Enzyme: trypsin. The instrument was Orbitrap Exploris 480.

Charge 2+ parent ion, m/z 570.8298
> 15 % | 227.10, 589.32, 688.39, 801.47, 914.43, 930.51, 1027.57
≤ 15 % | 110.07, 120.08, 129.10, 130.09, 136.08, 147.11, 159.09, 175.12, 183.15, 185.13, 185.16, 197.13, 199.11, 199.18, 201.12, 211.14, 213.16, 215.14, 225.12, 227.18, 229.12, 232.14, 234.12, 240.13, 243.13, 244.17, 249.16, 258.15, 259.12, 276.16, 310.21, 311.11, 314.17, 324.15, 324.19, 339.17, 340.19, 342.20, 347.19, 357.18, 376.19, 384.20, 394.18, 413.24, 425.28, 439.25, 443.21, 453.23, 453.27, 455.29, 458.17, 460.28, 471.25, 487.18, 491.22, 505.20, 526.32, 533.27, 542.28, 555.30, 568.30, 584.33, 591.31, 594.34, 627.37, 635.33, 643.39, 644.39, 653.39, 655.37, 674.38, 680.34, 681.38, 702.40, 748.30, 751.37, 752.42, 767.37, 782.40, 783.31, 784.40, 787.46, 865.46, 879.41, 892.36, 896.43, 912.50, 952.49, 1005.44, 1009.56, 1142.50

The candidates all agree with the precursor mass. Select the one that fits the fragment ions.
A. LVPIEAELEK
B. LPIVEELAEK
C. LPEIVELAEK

C.

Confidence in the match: 0.99
Peak annotations:
mz,ion
129.10,y1-H2O
130.09,y1-NH3
147.11,y1
183.15,a2
185.13,internal LA
185.16,internal IV-CO
199.11,internal PE-CO
201.12,internal VE-CO
211.14,b2
213.16,internal IV
215.14,internal EI-CO
225.12,internal EI-H2O
227.10,internal PE
229.12,internal VE
243.13,internal EI
258.15,y2-H2O
276.16,y2
314.17,internal ELA
324.19,internal EIV-H2O
340.19,b3
342.20,internal EIV
347.19,y3
413.24,internal VELA
425.28,a4
439.25,internal PEIV
443.21,internal ELAE
453.27,b4
455.29,internal IVEL
460.28,y4
471.25,internal EIVE
568.30,internal PEIVE
589.32,y5
653.39,a6
681.38,b6
688.39,y6
801.47,y7
912.50,y8-H2O
930.51,y8
1009.56,y9-H2O
1027.57,y9